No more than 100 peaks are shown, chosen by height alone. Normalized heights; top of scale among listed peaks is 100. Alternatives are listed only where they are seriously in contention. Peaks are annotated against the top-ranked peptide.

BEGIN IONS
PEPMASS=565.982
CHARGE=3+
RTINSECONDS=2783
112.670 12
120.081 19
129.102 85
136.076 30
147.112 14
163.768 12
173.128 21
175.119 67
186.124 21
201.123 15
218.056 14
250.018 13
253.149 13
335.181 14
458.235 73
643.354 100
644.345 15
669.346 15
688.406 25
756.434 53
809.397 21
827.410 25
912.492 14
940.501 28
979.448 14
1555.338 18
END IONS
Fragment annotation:
- 175.119: y1
- 458.235: y4
- 643.354: y6
- 756.434: y7
- 669.346: b6
- 335.181: b6++
- 827.410: b8
- 940.501: b9
- 809.397: b8-H2O
- 173.128: int SI-CO
- 186.124: int GK
- 201.123: int SI
Peptide: [Delta:H(2)C(2)]-RLC[Carbamidomethyl]AAAASILGKPADR (very low)

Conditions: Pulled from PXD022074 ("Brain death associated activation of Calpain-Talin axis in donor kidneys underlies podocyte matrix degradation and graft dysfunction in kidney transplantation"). Organism: Homo sapiens. Sample conditions: run type: fraction series; material: kidney cortex biopsy, pooled; fraction: gel slice 23. The peptides result from digestion with trypsin. Instrument for these spectra: Q Exactive HF.